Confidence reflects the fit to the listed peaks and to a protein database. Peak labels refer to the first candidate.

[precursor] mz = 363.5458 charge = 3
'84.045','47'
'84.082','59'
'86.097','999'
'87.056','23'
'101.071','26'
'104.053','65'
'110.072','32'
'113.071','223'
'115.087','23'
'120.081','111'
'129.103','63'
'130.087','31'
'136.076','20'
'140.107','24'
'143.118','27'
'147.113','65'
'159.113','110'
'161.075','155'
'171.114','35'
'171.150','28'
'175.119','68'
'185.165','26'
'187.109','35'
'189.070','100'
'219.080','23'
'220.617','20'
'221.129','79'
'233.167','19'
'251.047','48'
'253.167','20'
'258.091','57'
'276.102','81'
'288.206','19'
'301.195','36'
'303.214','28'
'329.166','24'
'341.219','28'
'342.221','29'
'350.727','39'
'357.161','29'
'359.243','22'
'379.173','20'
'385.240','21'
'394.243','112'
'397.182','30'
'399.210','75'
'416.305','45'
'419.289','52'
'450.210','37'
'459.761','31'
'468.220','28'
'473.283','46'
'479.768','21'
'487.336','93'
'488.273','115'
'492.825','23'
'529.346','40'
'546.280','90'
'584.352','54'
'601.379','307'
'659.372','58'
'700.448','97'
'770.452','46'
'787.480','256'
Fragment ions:
147.113,y_1
303.214,y_2
487.336,y_4
601.379,y_5
301.195,y_5++
700.448,y_6
350.727,y_6++
787.480,y_7
394.243,y_7++
459.761,y_8++
488.273,y_9++
171.114,b_2
129.103,y_1-H2O
130.087,y_1-NH3
584.352,y_5-NH3
770.452,y_7-NH3
385.240,y_7-H2O++
143.118,a_2
159.113,SV-CO internal
161.075,GM-CO internal
187.109,SV internal
189.070,GM internal
219.080,MS internal
258.091,GMS-H2O internal
276.102,GMS internal
84.082,Imm-K-NH3
86.097,Imm-L/I
87.056,Imm-N
104.053,Imm-M
Shortlist:
1) IGMSVNAIRK 0.99
Mods: none; Backbone bonds with an ion: 8 of 9; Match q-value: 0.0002; Source protein: Transcription elongation factor A protein 1 (TCEA1, P23193); Protein's organism: Homo sapiens; Order not shown by the fragments: A7-I8

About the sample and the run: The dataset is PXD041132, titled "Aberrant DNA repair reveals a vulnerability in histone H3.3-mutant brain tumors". The sample originates from Homo sapiens. Recorded for this sample: strain: U2OS; material: cells (histone gel bands from total extract). The enzyme used for digestion was trypsin. MS/MS on Q Exactive HF, fragmentation by HCD.